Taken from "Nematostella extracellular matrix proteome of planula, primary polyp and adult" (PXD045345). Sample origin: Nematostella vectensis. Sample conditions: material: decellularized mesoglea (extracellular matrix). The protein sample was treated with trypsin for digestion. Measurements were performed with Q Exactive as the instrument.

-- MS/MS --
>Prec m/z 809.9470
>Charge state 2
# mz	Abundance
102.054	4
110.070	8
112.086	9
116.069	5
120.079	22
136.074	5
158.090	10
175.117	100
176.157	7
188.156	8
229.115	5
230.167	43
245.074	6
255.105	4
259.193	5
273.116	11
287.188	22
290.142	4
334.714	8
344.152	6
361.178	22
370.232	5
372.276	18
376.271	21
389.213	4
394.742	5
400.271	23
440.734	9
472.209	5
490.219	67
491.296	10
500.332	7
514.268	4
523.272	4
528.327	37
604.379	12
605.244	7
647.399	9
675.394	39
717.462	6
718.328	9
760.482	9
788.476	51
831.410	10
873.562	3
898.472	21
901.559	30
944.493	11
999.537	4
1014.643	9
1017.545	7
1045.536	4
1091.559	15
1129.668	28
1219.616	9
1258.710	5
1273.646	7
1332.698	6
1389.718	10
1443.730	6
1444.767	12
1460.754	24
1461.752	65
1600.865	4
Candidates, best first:
1. (+229.16)-GLQFLILDEADR | secure
Monoisotopic mass: 1617.8929 Da
Mass error: -8.3 ppm
Matched intensity: 72%
Backbone bonds with an ion: 11 of 11
Order taken from the database: none
Annotation: 175.117 is y1 | 490.219 is y4 | 788.476 is b5 | 230.167 is cleaved tag | 675.394 is b4 | 528.327 is b3 | 901.559 is b6 | 1129.668 is b8 | 400.271 is b2 | 120.079 is immonium F | 361.178 is y3 | 287.188 is b1 | 372.276 is a2 | 1091.559 is y9 | 1444.767 is b11 | 944.493 is y8 | 273.116 is y2-NH3 | 158.090 is y1-NH3 | 831.410 is y7 | 1219.616 is y10 | 647.399 is a4 | 112.086 is immonium R-NH3 | 760.482 is a5 | 1014.643 is b7 | 718.328 is y6 | 605.244 is y5 | 500.332 is a3 | 344.152 is y3-NH3 | 245.074 is internal-DE | 1332.698 is y11 | 472.209 is y4-H2O | 1258.710 is b9 | 229.115 is internal-LD | 259.193 is a1 | 290.142 is y2 | 389.213 is internal-LQF | 102.054 is immonium E | 873.562 is a6